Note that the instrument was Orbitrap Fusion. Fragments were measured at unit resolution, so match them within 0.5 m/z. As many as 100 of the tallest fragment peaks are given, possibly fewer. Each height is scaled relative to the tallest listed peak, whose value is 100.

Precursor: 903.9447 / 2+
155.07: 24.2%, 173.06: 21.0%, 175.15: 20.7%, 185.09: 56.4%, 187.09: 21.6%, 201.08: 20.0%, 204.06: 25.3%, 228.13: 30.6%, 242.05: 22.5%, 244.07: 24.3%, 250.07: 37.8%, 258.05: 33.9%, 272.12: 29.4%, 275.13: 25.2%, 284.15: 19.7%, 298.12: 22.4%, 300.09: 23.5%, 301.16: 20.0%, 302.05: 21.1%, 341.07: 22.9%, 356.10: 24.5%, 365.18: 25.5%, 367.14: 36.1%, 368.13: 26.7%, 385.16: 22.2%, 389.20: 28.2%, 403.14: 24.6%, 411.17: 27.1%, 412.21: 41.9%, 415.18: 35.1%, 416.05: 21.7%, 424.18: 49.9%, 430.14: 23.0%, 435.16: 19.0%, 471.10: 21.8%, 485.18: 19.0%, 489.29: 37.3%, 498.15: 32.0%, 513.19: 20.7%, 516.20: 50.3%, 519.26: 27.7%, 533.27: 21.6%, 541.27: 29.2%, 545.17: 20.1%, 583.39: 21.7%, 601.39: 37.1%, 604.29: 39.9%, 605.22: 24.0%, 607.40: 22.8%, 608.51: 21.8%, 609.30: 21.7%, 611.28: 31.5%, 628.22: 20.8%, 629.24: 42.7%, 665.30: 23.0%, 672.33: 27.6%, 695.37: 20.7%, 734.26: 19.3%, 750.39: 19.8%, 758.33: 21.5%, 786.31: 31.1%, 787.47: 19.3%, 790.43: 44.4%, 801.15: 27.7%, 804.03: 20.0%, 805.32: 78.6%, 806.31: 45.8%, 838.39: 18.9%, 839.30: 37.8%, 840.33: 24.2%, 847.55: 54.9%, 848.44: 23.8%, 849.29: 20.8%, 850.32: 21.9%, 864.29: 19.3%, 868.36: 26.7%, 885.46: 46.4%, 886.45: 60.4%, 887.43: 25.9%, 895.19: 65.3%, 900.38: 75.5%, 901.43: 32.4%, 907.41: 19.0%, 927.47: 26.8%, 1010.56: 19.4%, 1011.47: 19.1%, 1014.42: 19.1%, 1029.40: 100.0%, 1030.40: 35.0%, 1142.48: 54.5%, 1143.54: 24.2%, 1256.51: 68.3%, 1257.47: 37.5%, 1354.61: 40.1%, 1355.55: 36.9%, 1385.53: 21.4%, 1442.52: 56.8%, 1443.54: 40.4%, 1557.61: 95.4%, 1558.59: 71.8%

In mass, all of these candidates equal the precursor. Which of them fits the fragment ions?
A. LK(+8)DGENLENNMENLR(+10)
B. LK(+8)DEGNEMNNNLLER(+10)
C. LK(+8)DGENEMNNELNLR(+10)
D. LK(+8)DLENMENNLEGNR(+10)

It is A, LK(+8)DGENLENNMENLR(+10). b and y ions matched: 19 for A, 10 for B, 13 for C and 11 for D.

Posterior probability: 99%
Annotation: {"y1": 185.09, "b2": 250.07, "y2": 298.12, "b3": 365.18, "y3": 412.21, "b5-H2O": 533.27, "y4": 541.27, "y10 2+": 629.24, "b6": 665.30, "y5": 672.33, "a7": 750.39, "y6": 786.31, "y6 iso1": 787.47, "y14 2+": 847.55, "parent-H2O 2+": 895.19, "y7": 900.38, "y7 iso1": 901.43, "b8": 907.41, "y8": 1029.40, "y8 iso1": 1030.40, "y9": 1142.48, "y9 iso1": 1143.54, "y10": 1256.51, "y10 iso1": 1257.47, "y11": 1385.53, "y12": 1442.52, "y12 iso1": 1443.54, "y13": 1557.61, "y13 iso1": 1558.59}